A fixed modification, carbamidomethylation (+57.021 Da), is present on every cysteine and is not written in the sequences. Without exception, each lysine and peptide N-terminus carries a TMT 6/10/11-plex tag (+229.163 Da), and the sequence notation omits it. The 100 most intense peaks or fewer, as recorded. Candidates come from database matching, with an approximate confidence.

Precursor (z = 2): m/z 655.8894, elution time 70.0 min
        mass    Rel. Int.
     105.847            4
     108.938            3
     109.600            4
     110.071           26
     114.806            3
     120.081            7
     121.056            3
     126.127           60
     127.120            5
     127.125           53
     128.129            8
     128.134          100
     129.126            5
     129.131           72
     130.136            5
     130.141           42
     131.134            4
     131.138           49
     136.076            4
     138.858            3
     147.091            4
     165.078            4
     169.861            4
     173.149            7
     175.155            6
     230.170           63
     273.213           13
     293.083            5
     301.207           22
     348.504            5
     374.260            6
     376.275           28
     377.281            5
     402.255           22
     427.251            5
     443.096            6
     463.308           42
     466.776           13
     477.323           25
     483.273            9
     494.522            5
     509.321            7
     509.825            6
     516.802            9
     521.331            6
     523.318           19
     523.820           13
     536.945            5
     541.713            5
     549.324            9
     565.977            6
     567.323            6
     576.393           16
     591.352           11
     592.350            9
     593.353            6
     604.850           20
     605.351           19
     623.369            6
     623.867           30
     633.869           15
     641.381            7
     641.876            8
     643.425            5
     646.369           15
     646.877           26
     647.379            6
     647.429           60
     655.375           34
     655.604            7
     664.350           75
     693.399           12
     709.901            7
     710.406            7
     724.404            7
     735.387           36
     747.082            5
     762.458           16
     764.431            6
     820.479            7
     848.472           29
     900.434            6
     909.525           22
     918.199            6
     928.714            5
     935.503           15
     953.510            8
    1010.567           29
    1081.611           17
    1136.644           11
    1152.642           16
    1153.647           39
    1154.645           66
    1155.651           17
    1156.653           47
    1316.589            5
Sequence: ATFDAISK (almost certain, 99%)
Error: -0.4 ppm; Intensity explained: 56%; Bond coverage: 7 of 7; Protein match: Small ribosomal subunit protein uS5 (RPS2, A0ABI7WAC1); Position in protein: 255-262; Protein's organism: Felis catus; Neutral mass: 1309.764 Da
Ion assignments: 128.134: reporter; 664.350: b4+; 129.131: reporter; 230.170: tag ion; 647.429: y4+; 126.127: reporter; 127.125: reporter; 131.138: reporter; 463.308: y2+; 130.141: reporter; 735.387: b5+; 848.472: b6+; 1010.567: y7+; 376.275: y1+; 909.525: y6+; 301.207: b1+; 402.255: b2+; 762.458: y5+; 576.393: y3+; 935.503: b7+; 273.213: a1+; 549.324: b3+; 128.129: reporter; 820.479: a6+; 120.081: F immonium; 374.260: a2+; 521.331: a3+; 130.136: reporter; 377.281: y1+ isotope; 129.126: reporter; 127.120: reporter; 131.134: reporter

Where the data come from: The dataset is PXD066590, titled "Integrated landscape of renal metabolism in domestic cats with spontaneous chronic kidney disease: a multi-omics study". The sample was sourced from Felis catus. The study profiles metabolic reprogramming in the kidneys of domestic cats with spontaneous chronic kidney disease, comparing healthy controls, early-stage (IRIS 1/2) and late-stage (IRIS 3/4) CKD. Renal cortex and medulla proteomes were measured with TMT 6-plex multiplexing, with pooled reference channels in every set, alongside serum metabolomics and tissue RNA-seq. Conditions of this sample: material: kidney medulla. The protein sample was treated with trypsin for digestion. Spectra from Orbitrap Fusion Lumos.